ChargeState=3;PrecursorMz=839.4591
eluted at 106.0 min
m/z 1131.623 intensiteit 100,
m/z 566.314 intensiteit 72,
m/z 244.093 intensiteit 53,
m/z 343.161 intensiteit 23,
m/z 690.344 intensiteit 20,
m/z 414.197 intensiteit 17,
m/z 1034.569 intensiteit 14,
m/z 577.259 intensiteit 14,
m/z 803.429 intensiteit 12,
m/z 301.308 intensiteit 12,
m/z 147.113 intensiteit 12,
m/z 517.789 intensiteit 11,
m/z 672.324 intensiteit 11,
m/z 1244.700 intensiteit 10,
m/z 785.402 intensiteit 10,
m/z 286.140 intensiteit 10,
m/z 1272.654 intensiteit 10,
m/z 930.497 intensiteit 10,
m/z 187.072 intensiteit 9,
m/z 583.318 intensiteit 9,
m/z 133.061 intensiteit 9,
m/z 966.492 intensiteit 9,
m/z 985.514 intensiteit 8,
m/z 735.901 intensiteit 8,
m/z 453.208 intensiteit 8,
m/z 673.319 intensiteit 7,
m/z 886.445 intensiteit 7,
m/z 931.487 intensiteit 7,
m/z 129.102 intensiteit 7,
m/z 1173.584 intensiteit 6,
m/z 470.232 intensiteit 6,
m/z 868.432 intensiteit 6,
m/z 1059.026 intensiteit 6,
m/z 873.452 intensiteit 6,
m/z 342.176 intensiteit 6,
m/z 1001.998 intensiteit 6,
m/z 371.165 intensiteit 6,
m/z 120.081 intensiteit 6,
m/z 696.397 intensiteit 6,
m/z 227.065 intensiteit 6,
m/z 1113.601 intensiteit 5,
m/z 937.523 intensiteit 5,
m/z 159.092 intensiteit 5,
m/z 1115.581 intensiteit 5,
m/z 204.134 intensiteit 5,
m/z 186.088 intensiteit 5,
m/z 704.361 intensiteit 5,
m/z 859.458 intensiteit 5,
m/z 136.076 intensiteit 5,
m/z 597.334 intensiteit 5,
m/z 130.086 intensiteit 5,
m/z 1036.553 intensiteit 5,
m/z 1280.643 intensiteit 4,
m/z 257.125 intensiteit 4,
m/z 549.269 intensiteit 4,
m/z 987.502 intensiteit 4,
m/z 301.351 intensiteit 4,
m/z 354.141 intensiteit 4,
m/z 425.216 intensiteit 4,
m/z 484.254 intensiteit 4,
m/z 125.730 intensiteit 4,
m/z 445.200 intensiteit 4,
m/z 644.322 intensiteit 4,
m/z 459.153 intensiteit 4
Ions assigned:
| m/z | ion |
|---|---|
| 147.11 | y1 +K |
| 937.52 | y8 |
| 1034.57 | y9 +P |
| 517.79 | y9(2+) |
| 1131.62 | y10 +P |
| 566.31 | y10(2+) |
| 1244.70 | y11 +I |
| 244.09 | b2 +DQ |
| 343.16 | b3 +V |
| 414.20 | b4 +A |
| 577.26 | b5 +Y |
| 690.34 | b6 +L |
| 803.43 | b7 +I |
| 931.49 | b8 +Q |
| 1173.58 | b10 +QN |
| 1272.65 | b11 +V |
| 129.10 | y1-H2O |
| 130.09 | y1-NH3 |
| 1113.60 | y10-H2O |
| 227.07 | b2-NH3 |
| 673.32 | b6-NH3 |
| 549.27 | a5 |
| 257.13 | internal QQ |
| 342.18 | internal QNV |
| 371.17 | internal QQN |
| 470.23 | internal QQNV |
| 484.25 | internal IQQN |
| 120.08 | imm F |
| 136.08 | imm Y |
Assignment: DQVAYLIQQNVIPPFCNLLTVK
Probability correct: 0.99
Modified residues: none
Elemental formula: C116H186N28O32S
Mass error: +1.8 ppm
Backbone bonds with an ion: 13 of 21
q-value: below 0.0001
Order taken from the database: D1-Q2, Q9-N10, F15-V21

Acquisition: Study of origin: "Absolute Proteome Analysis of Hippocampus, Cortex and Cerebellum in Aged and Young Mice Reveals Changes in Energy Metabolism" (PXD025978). The specimen is from Mus musculus. Recorded for this sample: strain: C57BL/10J; extract: SDS lysate, MED FASP LysC and trypsin digest. The enzyme used for digestion was trypsin. Instrument and fragmentation method: Q Exactive HF, HCD.